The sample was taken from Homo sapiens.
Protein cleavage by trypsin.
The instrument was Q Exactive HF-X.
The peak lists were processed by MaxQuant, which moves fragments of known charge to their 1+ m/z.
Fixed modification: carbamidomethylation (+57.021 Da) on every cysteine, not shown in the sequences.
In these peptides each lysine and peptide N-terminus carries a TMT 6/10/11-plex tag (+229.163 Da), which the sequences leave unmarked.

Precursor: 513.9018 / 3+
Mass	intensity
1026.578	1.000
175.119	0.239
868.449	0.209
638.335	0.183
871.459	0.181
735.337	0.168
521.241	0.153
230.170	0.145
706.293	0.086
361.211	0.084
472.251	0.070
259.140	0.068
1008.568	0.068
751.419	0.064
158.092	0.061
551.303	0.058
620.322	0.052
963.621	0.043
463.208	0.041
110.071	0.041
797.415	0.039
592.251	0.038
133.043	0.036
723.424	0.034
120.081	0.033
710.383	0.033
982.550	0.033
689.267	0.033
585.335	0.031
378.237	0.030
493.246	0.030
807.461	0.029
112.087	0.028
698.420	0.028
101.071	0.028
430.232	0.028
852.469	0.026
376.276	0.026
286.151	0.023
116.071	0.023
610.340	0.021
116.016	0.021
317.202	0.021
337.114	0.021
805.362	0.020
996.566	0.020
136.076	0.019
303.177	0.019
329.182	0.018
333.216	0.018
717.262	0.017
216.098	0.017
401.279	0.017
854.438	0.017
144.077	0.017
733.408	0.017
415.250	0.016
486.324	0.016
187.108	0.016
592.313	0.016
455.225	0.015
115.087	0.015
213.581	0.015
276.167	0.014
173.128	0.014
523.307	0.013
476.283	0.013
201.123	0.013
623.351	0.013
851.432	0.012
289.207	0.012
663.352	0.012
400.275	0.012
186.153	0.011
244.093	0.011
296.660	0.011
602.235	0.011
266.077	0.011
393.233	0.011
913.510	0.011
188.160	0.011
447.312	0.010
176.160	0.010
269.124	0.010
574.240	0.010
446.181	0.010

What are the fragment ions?
  175.12 y1 +R
  303.18 y2 +Q
  463.21 y3 +C
  592.25 y4 +E
  706.29 y5 +N
  805.36 y6 +V
  361.21 b1 +M
  521.24 b2 +C
  735.34 b4 +VD
  158.09 y1-NH3
  286.15 y2-NH3
  446.18 y3-NH3
  574.24 y4-H2O
  689.27 y5-NH3
  333.22 a1
  493.25 a2
  592.31 a3
  101.07 Imm-Q
  112.09 Imm-R-NH3
  133.04 Imm-C(cam)
  230.17 cleaved tag

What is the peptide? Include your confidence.
MCVDVNECQR
Confidence: high, 99%
Could also be: none in contention

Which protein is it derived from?
Fibulin-1 (FBLN1, P23142), residues 396 to 405.

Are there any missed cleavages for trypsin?
No missed cleavages.

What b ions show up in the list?
b1, b2 and b4.